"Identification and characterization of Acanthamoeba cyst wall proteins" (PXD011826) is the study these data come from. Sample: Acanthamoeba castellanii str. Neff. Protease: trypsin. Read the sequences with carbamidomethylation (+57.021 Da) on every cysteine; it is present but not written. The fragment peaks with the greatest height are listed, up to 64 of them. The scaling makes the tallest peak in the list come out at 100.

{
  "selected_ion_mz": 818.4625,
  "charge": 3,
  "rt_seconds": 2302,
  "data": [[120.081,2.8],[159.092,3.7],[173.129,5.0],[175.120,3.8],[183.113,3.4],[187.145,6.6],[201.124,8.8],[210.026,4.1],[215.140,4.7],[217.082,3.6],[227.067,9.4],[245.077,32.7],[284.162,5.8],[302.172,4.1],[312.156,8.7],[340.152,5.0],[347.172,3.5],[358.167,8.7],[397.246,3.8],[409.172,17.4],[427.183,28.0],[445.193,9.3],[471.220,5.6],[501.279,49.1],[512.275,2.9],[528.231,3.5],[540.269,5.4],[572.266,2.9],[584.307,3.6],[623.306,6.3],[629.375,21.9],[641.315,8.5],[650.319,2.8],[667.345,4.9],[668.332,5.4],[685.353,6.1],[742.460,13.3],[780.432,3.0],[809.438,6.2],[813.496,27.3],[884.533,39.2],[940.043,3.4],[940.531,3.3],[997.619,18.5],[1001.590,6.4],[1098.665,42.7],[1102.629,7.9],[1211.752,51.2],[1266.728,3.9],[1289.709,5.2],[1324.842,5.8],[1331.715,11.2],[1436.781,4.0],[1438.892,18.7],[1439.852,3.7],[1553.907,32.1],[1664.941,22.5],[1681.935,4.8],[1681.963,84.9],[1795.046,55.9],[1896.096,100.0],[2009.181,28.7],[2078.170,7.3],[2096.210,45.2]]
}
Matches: {"EDISLTIQDNILTLAALKPQTR": "high"}
Modified residues: none; Explained intensity: 82%; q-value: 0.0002; Taxon: Acanthamoeba castellanii; Measured neutral mass: 2452.366 Da; Order not fixed by the main ion series: E1-D2, D9-N10, P19-T21
Annotation: 1896.096 y17, 1681.963 y15, 1795.046 y16, 1211.752 y11, 501.279 y4, 2096.210 y19, 1098.665 y10, 884.533 y8, 245.077 b2, 1553.907 y14, 2009.181 y18, 427.183 b4-H2O, 813.496 y7, 1664.941 y15-NH3, 629.375 y5, 997.619 y9, 742.460 y6, 227.067 b2-H2O, 445.193 b4, 201.124 int. IS, 641.315 b6-H2O, 187.145 int. LT-CO, 284.162 int. SLT-H2O, 1324.842 y12, 471.220 int. IQDN, 540.269 b5-H2O, 173.129 int. IS-CO, 340.152 b3-H2O, 215.140 int. LT, 302.172 int. SLT, 175.120 y1, 217.082 a2, 940.043 y17-NH3++, 183.113 int. IS-H2O